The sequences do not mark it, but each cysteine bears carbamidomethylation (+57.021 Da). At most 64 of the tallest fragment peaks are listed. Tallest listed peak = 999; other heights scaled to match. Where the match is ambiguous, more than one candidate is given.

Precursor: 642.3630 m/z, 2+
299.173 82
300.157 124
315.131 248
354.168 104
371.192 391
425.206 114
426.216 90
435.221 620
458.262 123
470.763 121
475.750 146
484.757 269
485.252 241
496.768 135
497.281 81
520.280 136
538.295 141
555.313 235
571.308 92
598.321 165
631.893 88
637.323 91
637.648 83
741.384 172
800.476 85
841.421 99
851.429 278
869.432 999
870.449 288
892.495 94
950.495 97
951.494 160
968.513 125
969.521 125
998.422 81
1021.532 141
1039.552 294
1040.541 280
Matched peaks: 299.17 [int(QVA)]; 300.16 [int(LGE)]; 315.13 [int(GEQ)]; 354.17 [b3-NH3]; 371.19 [b3]; 425.21 [b4-NH3]; 538.30 [b5-NH3]; 555.31 [b5]; 741.38 [b7]; 851.43 [b8-H2O]; 869.43 [b8]; 950.50 [b9-H2O]; 951.49 [b9-NH3]; 968.51 [b9]; 969.52 [b9 M+1]; 1021.53 [b10-H2O]; 1039.55 [b10]
Peptide matches:
1) QLEALGEQVALL | 99%
Modified residues: none
Molecular formula: C57H98N14O19
Calculated monoisotopic mass: 1282.7133 Da
Organism: Myxococcus xanthus
Precursor neutral mass: 1282.711 Da
Residues the ladder does not order: Q1-E3, A4-L5, G6-E7

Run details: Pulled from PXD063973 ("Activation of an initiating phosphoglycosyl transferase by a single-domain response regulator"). The biological source of the sample is Myxococcus xanthus DK 1622. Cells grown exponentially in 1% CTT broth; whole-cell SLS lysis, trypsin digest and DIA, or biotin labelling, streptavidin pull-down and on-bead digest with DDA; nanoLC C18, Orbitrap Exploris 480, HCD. The sample: strain: DK1622 background; material: cells. Proteins were proteolysed with trypsin. Tandem mass spectra were obtained on Orbitrap Exploris 480 by means of HCD fragmentation.